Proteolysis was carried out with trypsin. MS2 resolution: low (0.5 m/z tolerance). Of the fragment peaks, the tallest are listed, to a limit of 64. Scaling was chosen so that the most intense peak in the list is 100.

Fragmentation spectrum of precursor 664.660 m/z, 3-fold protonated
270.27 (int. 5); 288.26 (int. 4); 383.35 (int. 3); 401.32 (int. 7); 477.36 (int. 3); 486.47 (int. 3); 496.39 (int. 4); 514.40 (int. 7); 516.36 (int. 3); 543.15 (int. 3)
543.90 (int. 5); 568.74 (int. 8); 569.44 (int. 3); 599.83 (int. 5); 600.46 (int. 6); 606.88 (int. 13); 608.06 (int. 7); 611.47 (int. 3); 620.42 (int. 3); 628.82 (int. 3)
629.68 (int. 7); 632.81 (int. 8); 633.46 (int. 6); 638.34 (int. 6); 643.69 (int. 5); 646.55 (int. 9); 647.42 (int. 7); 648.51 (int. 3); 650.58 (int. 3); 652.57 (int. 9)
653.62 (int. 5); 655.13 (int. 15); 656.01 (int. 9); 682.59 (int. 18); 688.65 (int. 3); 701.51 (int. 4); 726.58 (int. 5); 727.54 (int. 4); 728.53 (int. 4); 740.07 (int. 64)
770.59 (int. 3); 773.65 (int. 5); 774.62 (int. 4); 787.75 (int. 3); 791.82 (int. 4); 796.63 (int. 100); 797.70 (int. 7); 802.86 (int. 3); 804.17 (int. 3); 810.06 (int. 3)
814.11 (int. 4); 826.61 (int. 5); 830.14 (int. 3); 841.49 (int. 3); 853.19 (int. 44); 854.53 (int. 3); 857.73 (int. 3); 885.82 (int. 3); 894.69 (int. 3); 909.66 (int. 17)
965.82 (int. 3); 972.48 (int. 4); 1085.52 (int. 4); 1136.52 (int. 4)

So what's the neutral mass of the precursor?
First m/z − 1.00728, then × 3: 1990.958 Da.

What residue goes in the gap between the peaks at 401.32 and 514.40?
Difference 113.08, in line with leucine or isoleucine (L/I) (residue mass 113.08).

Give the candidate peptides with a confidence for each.
SSLLLDVKPWDDETDMK
Confidence: 0.99

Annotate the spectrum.
288.26 -> b3, 401.32 -> b4, 496.39 -> b5-H2O, 514.40 -> b5, 606.88 -> y15³⁺, 632.81 -> y10²⁺, 682.59 -> y11²⁺, 728.53 -> b7, 740.07 -> y12²⁺, 796.63 -> y13²⁺, 853.19 -> y14²⁺ or y7, 909.66 -> y15²⁺, 1136.52 -> y9

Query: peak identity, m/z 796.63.
m/z 796.63, ion y13²⁺, the last 13 residues (LDVKPWDDETDMK), charge 2+.

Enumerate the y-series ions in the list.
y9, y10, y11, y12, y13 and y15.